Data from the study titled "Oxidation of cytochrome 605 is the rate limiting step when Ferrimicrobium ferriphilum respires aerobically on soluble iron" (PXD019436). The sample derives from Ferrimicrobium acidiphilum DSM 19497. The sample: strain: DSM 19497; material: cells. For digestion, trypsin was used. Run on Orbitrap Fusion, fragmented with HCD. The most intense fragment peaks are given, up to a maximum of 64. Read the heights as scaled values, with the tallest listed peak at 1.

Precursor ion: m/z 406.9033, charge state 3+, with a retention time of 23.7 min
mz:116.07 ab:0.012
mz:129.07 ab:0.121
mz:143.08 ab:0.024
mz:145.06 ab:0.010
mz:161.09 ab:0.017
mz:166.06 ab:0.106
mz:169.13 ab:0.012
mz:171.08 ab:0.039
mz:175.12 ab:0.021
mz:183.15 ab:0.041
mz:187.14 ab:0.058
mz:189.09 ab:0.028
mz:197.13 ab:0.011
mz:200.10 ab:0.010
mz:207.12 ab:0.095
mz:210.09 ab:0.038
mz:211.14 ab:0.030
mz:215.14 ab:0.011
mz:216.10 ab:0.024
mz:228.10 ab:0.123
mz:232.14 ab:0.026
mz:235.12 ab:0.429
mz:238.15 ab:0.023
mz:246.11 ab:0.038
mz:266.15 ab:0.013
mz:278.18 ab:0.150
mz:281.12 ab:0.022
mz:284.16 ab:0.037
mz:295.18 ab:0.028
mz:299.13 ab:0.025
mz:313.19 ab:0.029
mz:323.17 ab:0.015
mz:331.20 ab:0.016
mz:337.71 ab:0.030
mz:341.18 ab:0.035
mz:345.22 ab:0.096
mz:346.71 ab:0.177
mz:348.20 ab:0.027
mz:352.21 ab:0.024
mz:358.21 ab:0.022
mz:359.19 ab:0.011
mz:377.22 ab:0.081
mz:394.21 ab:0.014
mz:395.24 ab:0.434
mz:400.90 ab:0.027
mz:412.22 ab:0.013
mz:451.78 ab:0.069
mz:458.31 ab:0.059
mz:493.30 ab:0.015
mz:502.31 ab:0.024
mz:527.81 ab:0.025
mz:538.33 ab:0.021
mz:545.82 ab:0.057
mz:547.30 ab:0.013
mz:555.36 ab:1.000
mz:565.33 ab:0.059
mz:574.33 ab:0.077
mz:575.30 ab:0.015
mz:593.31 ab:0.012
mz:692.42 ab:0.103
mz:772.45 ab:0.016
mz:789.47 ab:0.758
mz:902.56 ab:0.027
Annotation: b2 (129.07) | internal GS (145.06) | internal ST-CO (161.09) | internal ST-H2O (171.08) | y1 (175.12) | internal IP-CO (183.15) | internal TI-CO (187.14) | internal ST (189.09) | internal TI-H2O (197.13) | internal PH-CO (207.12) | internal IP (211.14) | internal TI (215.14) | b3 (216.10) | internal GST-H2O (228.10) | y2 (232.14) | internal PH (235.12) | internal GST (246.11) | y5 2+ (278.18) | b4-H2O (299.13) | y3 (345.22) | y6 2+ (346.71) | internal IPH (348.20) | internal GSTI (359.19) | y7 2+ (395.24) | precursor-H2O 3+ (400.90) | b5-H2O (412.22) | y8 2+ (451.78) | y4 (458.31) | y9-H2O 2+ (493.30) | y9 2+ (502.31) | y5-NH3 (538.33) | y10 2+ (545.82) | y5 (555.36) | y11-H2O 2+ (565.33) | y11 2+ (574.33) | y6 (692.42) | y7-NH3 (772.45) | y7 (789.47) | y8 (902.56)
What it could be:
  AGSTIPHPIIGR (0.99)
Mods: none; Elemental formula: C54H91N17O15; Precursor error: +0.0 ppm; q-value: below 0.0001; Neutral mass: 1217.688 Da; Cleavage: one end was not made by the enzyme; Residues the ladder does not order: none